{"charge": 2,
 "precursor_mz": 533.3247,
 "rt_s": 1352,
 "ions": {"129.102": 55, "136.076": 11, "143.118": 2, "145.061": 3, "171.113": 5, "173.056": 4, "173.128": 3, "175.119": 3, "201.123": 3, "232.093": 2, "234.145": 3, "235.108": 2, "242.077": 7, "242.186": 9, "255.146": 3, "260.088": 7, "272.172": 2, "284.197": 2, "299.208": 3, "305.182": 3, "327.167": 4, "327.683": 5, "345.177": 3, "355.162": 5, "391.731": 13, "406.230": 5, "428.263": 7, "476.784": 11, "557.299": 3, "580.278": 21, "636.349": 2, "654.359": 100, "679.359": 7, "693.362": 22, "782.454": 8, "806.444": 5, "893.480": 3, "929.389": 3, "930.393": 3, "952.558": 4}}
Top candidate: IGLKPEGVPR [confident, 99%]
PTMs: none
Theoretical neutral mass: 1064.6342 Da
Mass error: +0.6 ppm
Share of listed intensity explained: 49%
Cleavages seen: 7 of 9
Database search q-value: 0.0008
Taxon: Homo sapiens
Neutral mass: 1064.635 Da
Specificity: one end was not made by the enzyme
Residues whose order the peaks leave open: P5-E6, G7-V8
Explained peaks: 143.118 is a2+ | 171.113 is b2+ | 175.119 is y1+ | 242.186 is internal-LK | 255.146 is y2-NH3+ | 272.172 is y2+ | 284.197 is b3+ | 299.208 is internal-GLK | 327.683 is y6++ | 391.731 is y7++ | 428.263 is y4+ | 476.784 is y9++ | 636.349 is y6-H2O+ | 654.359 is y6+ | 782.454 is y7+ | 952.558 is y9+

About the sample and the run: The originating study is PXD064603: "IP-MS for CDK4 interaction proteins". The material is from Homo sapiens. Conditions of this sample: strain: HEK-293T; material: cells; genotype: Flag empty vector; treatment: anti-Flag immunoprecipitation; time: 48 h after transfection; extract: Flag M2-agarose pull-down, SDS-PAGE. Protein digestion was performed with trypsin. Instrument: Orbitrap Fusion Lumos; fragmentation: HCD.